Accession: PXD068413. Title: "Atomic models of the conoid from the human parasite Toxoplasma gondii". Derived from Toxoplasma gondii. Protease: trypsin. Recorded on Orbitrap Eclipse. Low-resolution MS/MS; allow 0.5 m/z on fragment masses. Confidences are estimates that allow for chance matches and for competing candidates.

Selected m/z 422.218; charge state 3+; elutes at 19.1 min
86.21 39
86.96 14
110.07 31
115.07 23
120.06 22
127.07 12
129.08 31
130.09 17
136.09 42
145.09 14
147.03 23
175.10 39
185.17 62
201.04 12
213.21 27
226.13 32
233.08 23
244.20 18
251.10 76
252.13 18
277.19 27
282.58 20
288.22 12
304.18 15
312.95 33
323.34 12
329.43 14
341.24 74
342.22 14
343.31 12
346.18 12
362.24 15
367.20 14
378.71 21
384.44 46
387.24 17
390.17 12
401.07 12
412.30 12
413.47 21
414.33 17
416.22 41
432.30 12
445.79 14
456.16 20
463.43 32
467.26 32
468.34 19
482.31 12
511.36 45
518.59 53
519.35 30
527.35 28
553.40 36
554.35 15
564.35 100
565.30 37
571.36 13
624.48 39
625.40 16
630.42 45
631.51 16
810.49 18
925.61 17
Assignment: GGPQDSVAHQLR (very strong, 99%)
Mods: none
Molecular formula: C52H85N19O18
Monoisotopic mass: 1263.6320 Da
Share of listed intensity explained: 28%
Order taken from the database: none
What each peak is:
86.21 39 Imm-L/I
86.96 14 unassigned
110.07 31 Imm-H
115.07 23 b2
120.06 22 unassigned
127.07 12 unassigned
129.08 31 unassigned
130.09 17 unassigned
136.09 42 unassigned
145.09 14 unassigned
147.03 23 unassigned
175.10 39 y1
185.17 62 unassigned
201.04 12 unassigned
213.21 27 unassigned
226.13 32 unassigned
233.08 23 unassigned
244.20 18 unassigned
251.10 76 unassigned
252.13 18 unassigned
277.19 27 y4++
282.58 20 unassigned
288.22 12 y2
304.18 15 unassigned
312.95 33 unassigned
323.34 12 unassigned
329.43 14 unassigned
341.24 74 unassigned
342.22 14 unassigned
343.31 12 unassigned
346.18 12 unassigned
362.24 15 y6++
367.20 14 unassigned
378.71 21 unassigned
384.44 46 y10+++
387.24 17 unassigned
390.17 12 unassigned
401.07 12 unassigned
412.30 12 unassigned
413.47 21 unassigned
414.33 17 unassigned
416.22 41 y3
432.30 12 unassigned
445.79 14 unassigned
456.16 20 unassigned
463.43 32 y8++
467.26 32 unassigned
468.34 19 unassigned
482.31 12 unassigned
511.36 45 unassigned
518.59 53 unassigned
519.35 30 unassigned
527.35 28 y9++
553.40 36 y4
554.35 15 y4 iso1
564.35 100 unassigned
565.30 37 unassigned
571.36 13 unassigned
624.48 39 y5
625.40 16 y5 iso1
630.42 45 unassigned
631.51 16 unassigned
810.49 18 y7
925.61 17 y8